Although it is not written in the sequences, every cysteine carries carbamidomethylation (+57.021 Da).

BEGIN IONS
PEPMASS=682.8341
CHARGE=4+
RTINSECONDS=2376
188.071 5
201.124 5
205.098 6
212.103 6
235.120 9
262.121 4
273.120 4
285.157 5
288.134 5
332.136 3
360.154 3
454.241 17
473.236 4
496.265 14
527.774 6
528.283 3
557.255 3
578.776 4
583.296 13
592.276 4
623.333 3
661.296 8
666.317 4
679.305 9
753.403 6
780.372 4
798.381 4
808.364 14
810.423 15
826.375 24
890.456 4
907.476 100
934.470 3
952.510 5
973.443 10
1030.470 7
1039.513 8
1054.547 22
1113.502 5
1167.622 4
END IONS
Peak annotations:
496.265	y4
583.296	y5
753.403	y7
810.423	y8
907.476	y9
454.241	y9^2+
1054.547	y10
527.774	y10^2+
1167.622	y11
235.120	b2
592.276	b5
679.305	b6
826.375	b7
973.443	b8
1030.470	b9
890.456	y9-NH3
332.136	b3-H2O
661.296	b6-H2O
808.364	b7-H2O
1113.502	b10-H2O
557.255	b10-H2O^2+
798.381	a7
201.124	internal LS
205.098	internal FG
212.103	internal PGG
273.120	internal TGN
285.157	internal GNI
360.154	internal STGN
Matches:
  HPDLESFFGTASTGNIFPGGLSPSHR	0.99
Elemental formula: C122H178N34O38; Theoretical neutral mass: 2727.3041 Da; Explained intensity: 87%; Backbone bonds with an ion: 13 of 25; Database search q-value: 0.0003; Measured neutral mass: 2727.307 Da; Residues the ladder does not order: H1-P2, D3-E5, T10-N15, G20-L21, P23-R26

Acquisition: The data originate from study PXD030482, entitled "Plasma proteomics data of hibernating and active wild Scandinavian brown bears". Organism of origin: Ursus arctos arctos. Recorded for this sample: material: blood plasma (EDTA); extract: 50K MWCO filter permeate. Protein digestion was performed with trypsin. Spectra from Q Exactive HF, fragmentation method HCD.